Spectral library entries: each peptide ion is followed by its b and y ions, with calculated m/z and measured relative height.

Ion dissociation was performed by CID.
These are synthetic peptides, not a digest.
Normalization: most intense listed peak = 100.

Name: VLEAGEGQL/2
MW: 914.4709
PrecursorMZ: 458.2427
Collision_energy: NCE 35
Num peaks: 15
132.1019 4 y1
213.1598 19 b2
260.1605 2 y2
317.1819 61 y3
342.2024 42 b3
413.2395 32 b4
446.2245 12 y4
470.2609 10 b5
503.2460 26 y5
574.2831 50 y6
599.3035 100 b6
656.3250 4 b7
703.3257 14 y7
784.3835 76 b8
816.4098 1 y8

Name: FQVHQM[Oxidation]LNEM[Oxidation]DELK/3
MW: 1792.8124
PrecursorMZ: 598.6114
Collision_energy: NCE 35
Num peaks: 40
195.1234 1 y3(2+)
256.6344 1 b4(2+)
260.1969 7 y2
276.1343 16 b2
320.6637 1 b5(2+)
326.1545 1 y5(2+)
375.2027 3 b3
389.2395 2 y3
390.6758 1 y6(2+)
394.1814 5 b6(2+)
447.6973 4 y7(2+)
450.7234 7 b7(2+)
504.2393 8 y8(2+)
504.2664 8 y4
507.7449 13 b8(2+)
512.2616 6 b4
572.2662 11 b9(2+)
577.7570 39 y9(2+)
640.3202 3 b5
641.7863 5 y10(2+)
645.7839 3 b10(2+)
651.3018 10 y5
703.2974 4 b11(2+)
710.3158 17 y11(2+)
759.8500 100 y12(2+)
767.8187 11 b12(2+)
780.3444 19 y6
787.3556 6 b6
823.8793 14 y13(2+)
824.3607 14 b13(2+)
894.3873 21 y7
900.4396 5 b7
1007.4714 3 y8
1014.4825 2 b8
1143.5251 1 b9
1154.5068 1 y9
1282.5653 1 y10
1290.5605 1 b10
1419.6243 1 y11
1534.6301 1 b12

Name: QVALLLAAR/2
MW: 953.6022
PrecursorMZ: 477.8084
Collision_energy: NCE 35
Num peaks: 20
175.1190 4 y1
215.6423 1 y4(2+)
228.1343 12 b2
246.1561 19 y2
272.1843 1 y5(2+)
299.1714 5 b3
317.1932 64 y3
328.7263 2 y6(2+)
364.2449 5 y7(2+)
412.2554 6 b4
413.7791 1 y8(2+)
430.2773 91 y4
525.3395 5 b5
543.3613 100 y5
638.4236 5 b6
656.4454 13 y6
709.4607 4 b7
727.4825 47 y7
780.4978 2 b8
826.5509 1 y8

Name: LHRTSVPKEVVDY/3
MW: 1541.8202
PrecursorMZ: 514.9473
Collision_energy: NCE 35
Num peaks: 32
182.0812 9 y1
204.1293 1 b3(2+)
251.1503 5 b2
254.6532 1 b4(2+)
297.1081 14 y2
298.1692 3 b5(2+)
347.7034 14 b6(2+)
376.6949 1 y6(2+)
396.1765 1 y3
396.2298 1 b7(2+)
407.2514 2 b3
425.2213 11 y7(2+)
474.7555 1 y8(2+)
495.2449 1 y4
524.7985 1 b9(2+)
568.7953 1 y10(2+)
574.3328 7 b10(2+)
595.3311 1 b5
623.8669 31 b11(2+)
624.2875 21 y5
646.8459 4 y11(2+)
681.3804 100 b12(2+)
694.3995 21 b6
715.3754 3 y12(2+)
752.3825 1 y6
791.4523 1 b7
849.4352 10 y7
919.5472 1 b8
948.5037 1 y8
1035.5356 1 y9
1048.5898 1 b9
1136.5834 1 y10

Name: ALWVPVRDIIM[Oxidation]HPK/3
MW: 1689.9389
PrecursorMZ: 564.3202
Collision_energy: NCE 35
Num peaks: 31
185.1284 3 b2
191.1159 1 y3(2+)
244.1656 1 y2
321.1756 1 y5(2+)
371.2078 8 b3
377.7177 1 y6(2+)
381.2245 1 y3
435.2311 1 y7(2+)
469.2664 1 b8(2+)
470.2762 6 b4
513.2817 1 y8(2+)
525.8083 1 b9(2+)
528.2599 2 y4
567.3289 1 b5
582.3504 1 b10(2+)
611.3423 37 y10(2+)
641.3439 2 y5
660.8765 27 y11(2+)
666.3973 1 b6
724.3976 2 b12(2+)
753.9161 100 y12(2+)
754.4280 100 y6
772.9240 1 b13(2+)
810.4581 1 y13(2+)
822.4985 1 b7
869.4550 1 y7
937.5254 1 b8
1050.6095 1 b9
1163.6935 1 b10
1221.6772 1 y10
1310.7289 1 b11

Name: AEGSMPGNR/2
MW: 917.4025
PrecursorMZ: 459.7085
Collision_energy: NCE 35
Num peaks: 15
175.1190 17 y1
201.0870 22 b2
258.1085 7 b3
289.1619 1 y2
331.1580 4 y6(2+)
345.1405 10 b4
346.1833 4 y3
359.6687 3 y7(2+)
424.1900 16 y8(2+)
443.2361 100 y4
476.1810 22 b5
574.2766 17 y5
661.3086 8 y6
718.3301 57 y7
744.2981 10 b8

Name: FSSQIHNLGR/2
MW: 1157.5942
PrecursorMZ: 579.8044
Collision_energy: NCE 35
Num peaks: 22
175.1190 2 y1
232.1404 7 y2
235.1077 6 b2
298.6668 4 y5(2+)
322.1397 1 b3
345.2245 10 y3
355.2088 3 y6(2+)
419.2381 5 y7(2+)
450.1983 9 b4
459.2674 42 y4
462.7541 69 y8(2+)
506.2701 34 y9(2+)
563.2824 13 b5
596.3263 100 y5
700.3413 21 b6
709.4104 42 y6
814.3842 7 b7
837.4689 13 y7
924.5010 12 y8
927.4683 9 b8
984.4897 3 b9
1011.5330 2 y9